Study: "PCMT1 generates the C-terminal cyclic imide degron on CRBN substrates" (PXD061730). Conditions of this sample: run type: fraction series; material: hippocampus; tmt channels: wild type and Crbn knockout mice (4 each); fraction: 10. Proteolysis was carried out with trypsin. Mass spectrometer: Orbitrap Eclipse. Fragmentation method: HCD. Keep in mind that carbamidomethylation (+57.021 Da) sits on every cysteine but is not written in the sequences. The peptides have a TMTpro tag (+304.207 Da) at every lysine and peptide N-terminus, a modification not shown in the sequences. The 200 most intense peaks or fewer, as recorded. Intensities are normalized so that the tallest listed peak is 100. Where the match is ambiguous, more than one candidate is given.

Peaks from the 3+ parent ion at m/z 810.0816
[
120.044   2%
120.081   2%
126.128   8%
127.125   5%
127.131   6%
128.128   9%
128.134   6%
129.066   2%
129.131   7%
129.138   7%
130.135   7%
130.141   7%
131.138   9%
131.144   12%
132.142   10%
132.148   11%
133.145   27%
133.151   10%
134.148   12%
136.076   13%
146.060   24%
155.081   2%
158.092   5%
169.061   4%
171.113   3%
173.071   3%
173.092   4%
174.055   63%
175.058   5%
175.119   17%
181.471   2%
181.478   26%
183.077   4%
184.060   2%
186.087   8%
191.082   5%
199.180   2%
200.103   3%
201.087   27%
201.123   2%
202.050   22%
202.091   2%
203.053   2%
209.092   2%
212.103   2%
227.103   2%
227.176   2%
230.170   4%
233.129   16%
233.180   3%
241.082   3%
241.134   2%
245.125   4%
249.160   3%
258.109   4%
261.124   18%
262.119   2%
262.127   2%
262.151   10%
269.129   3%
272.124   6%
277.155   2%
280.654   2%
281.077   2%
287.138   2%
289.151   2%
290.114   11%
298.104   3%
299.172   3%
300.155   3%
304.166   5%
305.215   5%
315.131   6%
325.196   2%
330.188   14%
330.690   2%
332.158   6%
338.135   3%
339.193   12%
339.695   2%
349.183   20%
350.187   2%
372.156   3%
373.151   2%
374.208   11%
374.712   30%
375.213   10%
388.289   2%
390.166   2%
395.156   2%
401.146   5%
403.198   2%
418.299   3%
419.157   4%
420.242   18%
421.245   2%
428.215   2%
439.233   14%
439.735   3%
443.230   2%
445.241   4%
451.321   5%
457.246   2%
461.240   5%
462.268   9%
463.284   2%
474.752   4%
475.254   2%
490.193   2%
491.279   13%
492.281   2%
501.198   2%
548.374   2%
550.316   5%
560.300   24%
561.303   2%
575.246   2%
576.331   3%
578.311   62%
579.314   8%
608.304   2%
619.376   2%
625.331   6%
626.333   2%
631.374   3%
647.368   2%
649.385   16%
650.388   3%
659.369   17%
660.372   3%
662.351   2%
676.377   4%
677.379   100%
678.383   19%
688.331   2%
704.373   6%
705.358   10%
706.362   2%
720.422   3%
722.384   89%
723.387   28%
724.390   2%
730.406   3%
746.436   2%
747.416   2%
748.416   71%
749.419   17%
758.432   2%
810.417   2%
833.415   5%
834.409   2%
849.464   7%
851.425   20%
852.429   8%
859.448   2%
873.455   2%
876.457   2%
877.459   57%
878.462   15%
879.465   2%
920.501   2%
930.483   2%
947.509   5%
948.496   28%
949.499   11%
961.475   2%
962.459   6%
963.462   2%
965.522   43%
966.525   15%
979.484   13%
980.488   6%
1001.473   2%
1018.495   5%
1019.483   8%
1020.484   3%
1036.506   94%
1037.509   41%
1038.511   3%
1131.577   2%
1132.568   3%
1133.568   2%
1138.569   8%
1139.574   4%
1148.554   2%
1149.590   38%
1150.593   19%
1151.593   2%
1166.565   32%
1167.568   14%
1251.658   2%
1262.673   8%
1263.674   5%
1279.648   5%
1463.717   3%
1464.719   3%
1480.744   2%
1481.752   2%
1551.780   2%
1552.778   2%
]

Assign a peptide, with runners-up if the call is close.
DASVAEAW(+31.99)LLGQEPYLSSR (confidence 90%)

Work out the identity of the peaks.
175.119 (y1); 262.151 (y2); 349.183 (y3); 462.268 (y4); 625.331 (y5); 722.384 (y6); 851.425 (y7); 979.484 (y8); 1036.506 (y9); 1149.590 (y10); 1262.673 (y11); 1480.744 (y12); 1551.780 (y13); 420.242 (b1); 491.279 (b2); 578.311 (b3); 677.379 (b4); 748.416 (b5); 877.459 (b6); 948.496 (b7); 1166.565 (b8); 1279.648 (b9); 158.092 (y1-NH3); 245.125 (y2-NH3); 332.158 (y3-NH3); 445.241 (y4-NH3); 608.304 (y5-NH3); 304.166 (y5-H2O²⁺); 704.373 (y6-H2O); 705.358 (y6-NH3); 833.415 (y7-H2O); 961.475 (y8-H2O); 962.459 (y8-NH3); 1018.495 (y9-H2O); 1019.483 (y9-NH3); 1131.577 (y10-H2O); 1132.568 (y10-NH3); 1463.717 (y12-NH3); 560.300 (b3-H2O); 659.369 (b4-H2O); 730.406 (b5-H2O); 859.448 (b6-H2O); 930.483 (b7-H2O); 1148.554 (b8-H2O); 463.284 (a2); 550.316 (a3); 649.385 (a4); 720.422 (a5); 849.464 (a6); 920.501 (a7); 1138.569 (a8); 1251.658 (a9); 171.113 (int VA); 173.092 (int AE-CO); 183.077 (int AE-H2O); 186.087 (int GQ); 199.180 (int LL-CO); 201.087 (int AE); 201.123 (int LS); 209.092 (int EP-H2O); 227.103 (int EP); 227.176 (int LL); 233.129 (int PY-CO); 249.160 (int YL-CO); 258.109 (int QE); 261.124 (int PY); 262.119 (int AW(+31.99)-CO); 272.124 (int AEA); 277.155 (int YL); 290.114 (int AW(+31.99)); 299.172 (int LGQ); 300.155 (int VAE); 315.131 (int GQE); 372.156 (int EPY-H2O); 374.208 (int PYL); 390.166 (int EPY); 401.146 (int EAW(+31.99)-H2O); 403.198 (int AW(+31.99)L); 419.157 (int EAW(+31.99)); 428.215 (int LGQE); 461.240 (int PYLS); 490.193 (int AEAW(+31.99)); 136.076 (imm Y); 305.215 (whole tag); 126.128 (reporter ion); 127.125 (reporter ion); 127.131 (reporter ion); 128.128 (reporter ion); 128.134 (reporter ion); 129.131 (reporter ion); 129.138 (reporter ion); 130.135 (reporter ion); 130.141 (reporter ion); 131.138 (reporter ion); 131.144 (reporter ion); 132.142 (reporter ion); 132.148 (reporter ion); 133.145 (reporter ion); 133.151 (reporter ion); 134.148 (reporter ion); 202.091 (int AE M+1); 262.127 (int PY M+1); 350.187 (y3 M+1); 421.245 (b1 M+1); 492.281 (b2 M+1); 561.303 (b3-H2O M+1); 579.314 (b3 M+1); 626.333 (y5 M+1); 650.388 (a4 M+1); 660.372 (b4-H2O M+1); 678.383 (b4 M+1); 706.362 (y6-NH3 M+1); 723.387 (y6 M+1); 724.390 (y6 M+2); 749.419 (b5 M+1); 852.429 (y7 M+1); 878.462 (b6 M+1); 879.465 (b6 M+2); 949.499 (b7 M+1); 963.462 (y8-NH3 M+1); 980.488 (y8 M+1); 1020.484 (y9-NH3 M+1); 1037.509 (y9 M+1); 1038.511 (y9 M+2); 1133.568 (y10-NH3 M+1); 1139.574 (a8 M+1); 1150.593 (y10 M+1); 1151.593 (y10 M+2); 1167.568 (b8 M+1); 1263.674 (y11 M+1); 1464.719 (y12-NH3 M+1); 1481.752 (y12 M+1); 1552.778 (y13 M+1)

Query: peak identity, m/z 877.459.
m/z 877.459 is assigned as b6, that is, the first 6 residues (DASVAE), charge 1+.

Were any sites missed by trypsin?
No.

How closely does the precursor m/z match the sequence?
Error -0.5 ppm vs. calculated m/z 810.0820.

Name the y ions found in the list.
y1, y2, y3, y4, y5, y6, y7, y8, y9, y10, y11, y12 and y13.